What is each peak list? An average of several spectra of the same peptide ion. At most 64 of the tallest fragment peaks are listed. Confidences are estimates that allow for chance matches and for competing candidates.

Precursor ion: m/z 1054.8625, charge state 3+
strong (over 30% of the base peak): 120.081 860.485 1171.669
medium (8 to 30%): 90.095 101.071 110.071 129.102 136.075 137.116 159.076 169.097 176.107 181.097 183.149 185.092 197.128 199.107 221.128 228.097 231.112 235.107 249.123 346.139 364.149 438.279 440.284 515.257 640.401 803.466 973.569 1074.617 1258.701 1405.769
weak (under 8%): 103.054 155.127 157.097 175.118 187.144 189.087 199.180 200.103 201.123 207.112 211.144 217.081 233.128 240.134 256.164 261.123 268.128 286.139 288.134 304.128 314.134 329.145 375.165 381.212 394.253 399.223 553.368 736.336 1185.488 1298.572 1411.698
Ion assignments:
256.164	y(2)+
440.284	y(4)+
553.368	y(5)+
640.401	y(6)+
803.466	y(7)+
860.485	y(8)+
973.569	y(9)+
1074.617	y(10)+
1171.669	y(11)+
1258.701	y(12)+
1405.769	y(13)+
249.123	b(2)+
364.149	b(3)+
1185.488	b(11)+
1298.572	b(12)+
231.112	b(2)-H2O+
346.139	b(3)-H2O+
221.128	a(2)+
157.097	internal SP-CO
159.076	internal GT
181.097	internal PT-H2O
185.092	internal SP
189.087	internal TS
199.107	internal PT
200.103	internal AQ
201.123	internal SI
207.112	internal FS-CO
217.081	internal TD
235.107	internal FS
268.128	internal SPT-H2O
286.139	internal SPT
399.223	internal SPTL
101.071	imm. Q
110.071	imm. H
120.081	imm. F
136.075	imm. Y
Best match: FTDAQGNQHEGIITSGTFSPTLGYSIALAR[Label:13C(6)15N(4)] (confidence 0.99)
PTMs: a heavy SILAC label on R30; Theoretical neutral mass: 3161.5657 Da; Backbone bonds with an ion: 15 of 29; Taxon: Escherichia coli; Stretches of unproven order: F1-T2, A4-G11, I13-T17, A27-L28, A29-R30

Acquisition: The sample was sourced from Escherichia coli. Fragmentation | HCD.